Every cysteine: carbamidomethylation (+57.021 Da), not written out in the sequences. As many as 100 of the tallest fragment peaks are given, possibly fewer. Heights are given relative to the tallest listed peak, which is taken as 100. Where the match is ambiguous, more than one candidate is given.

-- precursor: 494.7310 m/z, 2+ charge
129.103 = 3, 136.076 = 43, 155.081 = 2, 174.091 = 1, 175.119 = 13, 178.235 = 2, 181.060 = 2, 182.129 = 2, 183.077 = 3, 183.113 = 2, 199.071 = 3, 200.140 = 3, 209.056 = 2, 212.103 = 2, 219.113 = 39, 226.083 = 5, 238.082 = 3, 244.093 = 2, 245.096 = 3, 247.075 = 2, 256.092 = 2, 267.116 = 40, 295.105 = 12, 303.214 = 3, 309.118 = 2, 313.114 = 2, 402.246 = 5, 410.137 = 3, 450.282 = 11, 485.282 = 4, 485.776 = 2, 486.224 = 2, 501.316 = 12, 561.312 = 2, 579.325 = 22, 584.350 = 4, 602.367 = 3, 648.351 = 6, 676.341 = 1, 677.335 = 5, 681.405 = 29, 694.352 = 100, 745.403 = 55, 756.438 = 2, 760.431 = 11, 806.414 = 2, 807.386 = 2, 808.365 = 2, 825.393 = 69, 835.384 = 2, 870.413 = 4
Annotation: [(136.08, "imm. Y"), (175.12, "y1+"), (247.08, "internal MD"), (267.12, "a2+"), (303.21, "y2+"), (410.14, "b3+"), (450.28, "y3+"), (561.31, "y4-H2O+"), (579.33, "y4+"), (676.34, "y5-H2O+"), (694.35, "y5+"), (807.39, "y6-H2O+"), (808.37, "y6-NH3+"), (825.39, "y6+")]
Proposed peptide: YMDEFKR, probability 0.99
PTMs: none
Molecular formula: C44H65N11O13S
Mass error: -1.0 ppm
Intensity explained: 56%
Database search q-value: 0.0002
Source protein: 27 kDa glycoprotein-like isoform X1 (LOC113502732, A0A7E5WHL1)
Organism: Trichoplusia ni
Precursor neutral mass: 987.447 Da

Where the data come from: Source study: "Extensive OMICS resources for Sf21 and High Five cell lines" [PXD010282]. The study covers Spodoptera frugiperda and Trichoplusia ni. The protein sample was treated with trypsin for digestion. Peaks come from MaxQuant's processed lists, in which most multiply charged fragments are given as 1+.